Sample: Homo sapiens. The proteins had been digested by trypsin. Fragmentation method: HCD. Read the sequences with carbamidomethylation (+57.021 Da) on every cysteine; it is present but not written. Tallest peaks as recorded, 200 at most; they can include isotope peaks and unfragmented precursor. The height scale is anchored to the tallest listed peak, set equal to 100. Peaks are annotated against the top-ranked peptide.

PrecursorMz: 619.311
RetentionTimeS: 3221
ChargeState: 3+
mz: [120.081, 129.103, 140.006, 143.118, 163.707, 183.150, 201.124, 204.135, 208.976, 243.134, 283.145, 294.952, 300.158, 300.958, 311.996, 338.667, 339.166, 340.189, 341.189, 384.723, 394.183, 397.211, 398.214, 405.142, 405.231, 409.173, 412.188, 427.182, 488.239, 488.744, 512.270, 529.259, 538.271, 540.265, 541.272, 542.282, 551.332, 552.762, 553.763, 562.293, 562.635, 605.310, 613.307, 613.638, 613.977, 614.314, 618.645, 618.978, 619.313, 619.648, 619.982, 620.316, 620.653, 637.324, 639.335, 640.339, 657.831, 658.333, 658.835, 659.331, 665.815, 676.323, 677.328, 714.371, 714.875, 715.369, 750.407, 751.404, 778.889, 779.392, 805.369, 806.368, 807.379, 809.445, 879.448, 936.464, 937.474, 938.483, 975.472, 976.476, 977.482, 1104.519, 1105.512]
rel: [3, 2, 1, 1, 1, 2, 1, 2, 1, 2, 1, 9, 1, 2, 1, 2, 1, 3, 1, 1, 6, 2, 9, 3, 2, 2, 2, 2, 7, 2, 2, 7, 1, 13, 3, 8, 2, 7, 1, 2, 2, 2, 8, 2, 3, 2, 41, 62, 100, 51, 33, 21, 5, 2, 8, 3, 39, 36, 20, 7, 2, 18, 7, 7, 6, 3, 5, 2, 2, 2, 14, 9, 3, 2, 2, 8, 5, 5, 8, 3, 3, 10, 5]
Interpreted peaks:
204.135	y2
398.214	y4
529.259	y5
676.323	y6
338.667	y6++
805.369	y7
975.472	y9
488.239	y9++
1104.519	y10
552.762	y10++
657.831	y12++
714.371	y13++
778.889	y14++
562.293	y15+++
300.158	b2
542.282	b4
639.335	b5
938.483	b8
129.103	y1-H2O
394.183	y7-H2O++
613.307	parent-H2O+++
619.313	parent+++
243.134	internal EI
340.189	internal EIP
397.211	internal PIEG
120.081	F immonium
339.166	y6++ 13C
341.189	internal EIP 13C
488.744	y9++ 13C
613.638	parent-H2O+++ 13C
613.977	parent-H2O+++ 13C2
614.314	parent-H2O+++ 13C3
619.648	parent+++ 13C
619.982	parent+++ 13C2
620.316	parent+++ 13C3
640.339	b5 13C
658.333	y12++ 13C
658.835	y12++ 13C2
659.331	y12++ 13C3
677.328	y6 13C
714.875	y13++ 13C
779.392	y14++ 13C
806.368	y7 13C
976.476	y9 13C
977.482	y9 13C2
1105.512	y10 13C
Match: (+42.01)-EKEIPIEGLEFMGHGK
Certainty: good
Modified residues: acetylation on the N-terminus; Calculated mass: 1854.9186 Da; Backbone bonds with an ion: 13 of 15; From protein: TP53-regulated inhibitor of apoptosis 1 (TRIAP1, O43715); Residues: 54-69; Observed mass: 1854.911 Da